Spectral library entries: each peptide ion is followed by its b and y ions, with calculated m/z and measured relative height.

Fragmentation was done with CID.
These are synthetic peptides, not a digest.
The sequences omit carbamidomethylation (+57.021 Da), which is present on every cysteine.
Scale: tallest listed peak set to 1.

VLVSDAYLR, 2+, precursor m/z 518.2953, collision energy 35
175.119 : 0.030 "y1"
213.160 : 0.330 "b2"
288.203 : 0.030 "y2"
312.228 : 0.110 "b3"
399.260 : 0.050 "b4"
412.219 : 0.120 "y7++"
451.266 : 0.070 "y3"
468.761 : 0.030 "y8++"
522.303 : 0.050 "y4"
585.324 : 0.030 "b6"
637.330 : 0.120 "y5"
724.362 : 0.530 "y6"
748.388 : 0.030 "b7"
823.431 : 1.000 "y7"
861.472 : 0.030 "b8"
936.515 : 0.030 "y8"

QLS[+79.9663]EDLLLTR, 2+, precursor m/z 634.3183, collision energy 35
242.150 : 0.050 "b2"
276.167 : 0.510 "y2"
365.727 : 0.020 "y6++"
389.251 : 1.000 "y3"
409.148 : 0.080 "b3"
430.248 : 0.080 "y7++"
502.335 : 0.570 "y4"
513.747 : 0.060 "y8++"
538.191 : 0.380 "b4"
570.289 : 0.120 "y9++"
615.419 : 0.570 "y5"
653.218 : 0.080 "b5"
730.446 : 0.170 "y6"
766.302 : 0.050 "b6"
859.488 : 0.060 "y7"
879.386 : 0.070 "b7"
992.470 : 0.040 "b8"
1026.487 : 0.160 "y8"
1093.518 : 0.030 "b9"
1139.571 : 0.010 "y9"

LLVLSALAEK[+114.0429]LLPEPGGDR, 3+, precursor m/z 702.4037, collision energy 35
227.175 : 0.090 "b2"
251.124 : 0.010 "y5++"
326.244 : 0.060 "b3"
364.172 : 0.240 "y7++"
404.189 : 0.010 "y4"
420.714 : 0.260 "y8++"
439.328 : 0.040 "b4"
501.242 : 0.230 "y5"
526.360 : 0.020 "b5"
576.853 : 0.050 "b10++"
597.397 : 0.080 "b6"
598.325 : 0.130 "y10++"
630.284 : 0.020 "y6"
633.395 : 0.180 "b11++"
662.846 : 0.050 "y11++"
689.937 : 0.130 "b12++"
710.481 : 0.080 "b7"
727.337 : 1.000 "y7"
754.907 : 0.080 "y13++"
781.518 : 0.060 "b8"
790.426 : 0.080 "y14++"
833.942 : 0.120 "y15++"
840.421 : 0.100 "y8"
890.484 : 0.310 "y16++"
910.561 : 0.060 "b9"
940.018 : 0.270 "y17++"
953.505 : 0.020 "y9"
996.560 : 0.030 "y18++"
1152.699 : 0.040 "b10"
1265.783 : 0.110 "b11"
1378.867 : 0.080 "b12"

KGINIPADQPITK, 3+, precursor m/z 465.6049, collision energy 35
147.113 : 0.010 "y1"
186.124 : 0.030 "b2"
229.652 : 0.020 "y4++"
248.160 : 0.040 "y2"
263.671 : 0.030 "b5++"
293.682 : 0.030 "y5++"
312.197 : 0.280 "b6++"
347.716 : 0.290 "b7++"
351.195 : 0.190 "y6++"
361.245 : 0.010 "y3"
405.229 : 0.200 "b8++"
413.251 : 0.240 "b4"
435.240 : 1.000 "y8++"
458.297 : 0.310 "y4"
491.782 : 0.090 "y9++"
517.785 : 0.010 "b10++"
526.335 : 0.880 "b5"
574.327 : 0.080 "b11++"
586.356 : 0.150 "y5"
624.851 : 0.140 "b12++"
633.856 : 0.030 "y12++"
694.425 : 0.110 "b7"
701.383 : 0.340 "y6"
772.420 : 0.090 "y7"
809.452 : 0.020 "b8"
869.473 : 0.110 "y8"